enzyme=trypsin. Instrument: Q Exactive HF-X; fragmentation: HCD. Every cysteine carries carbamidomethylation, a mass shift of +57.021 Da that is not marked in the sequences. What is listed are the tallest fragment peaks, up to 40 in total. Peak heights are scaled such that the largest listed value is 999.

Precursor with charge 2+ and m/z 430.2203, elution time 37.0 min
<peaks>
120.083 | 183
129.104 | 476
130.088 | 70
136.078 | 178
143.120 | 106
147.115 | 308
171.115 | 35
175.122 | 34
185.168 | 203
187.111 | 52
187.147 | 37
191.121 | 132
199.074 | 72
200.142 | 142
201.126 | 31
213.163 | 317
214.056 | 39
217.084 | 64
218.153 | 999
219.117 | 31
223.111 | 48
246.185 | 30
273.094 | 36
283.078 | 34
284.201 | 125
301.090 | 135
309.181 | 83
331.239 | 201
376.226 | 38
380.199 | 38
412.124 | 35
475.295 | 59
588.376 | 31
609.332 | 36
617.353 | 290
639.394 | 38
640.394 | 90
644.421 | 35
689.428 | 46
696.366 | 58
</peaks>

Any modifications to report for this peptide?
No, none.

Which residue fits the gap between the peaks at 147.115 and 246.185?
The step is 99.070; valine (V) has residue mass 99.068 and matches it.

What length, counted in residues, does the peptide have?
It contains 7 residues.

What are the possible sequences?
1. YSFSEVK (95%)

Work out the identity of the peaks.
mz,ion
147.12,y1 +K
246.19,y2 +V
609.33,y5 +FSE
696.37,y6 +S
130.09,y1-NH3
223.11,a2
120.08,immonium F
136.08,immonium Y

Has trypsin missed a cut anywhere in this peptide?
No missed sites.

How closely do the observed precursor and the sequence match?
Theory gives m/z 430.2134; the error is then +15.9 ppm.

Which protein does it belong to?
Nuclease SbcCD subunit D (sbcD, A0A2X0QUS5, Brochothrix thermosphacta), residues 239 to 245.

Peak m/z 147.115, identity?
The identity of the m/z 147.115 peak is y1: the last residue (K), charge 1+.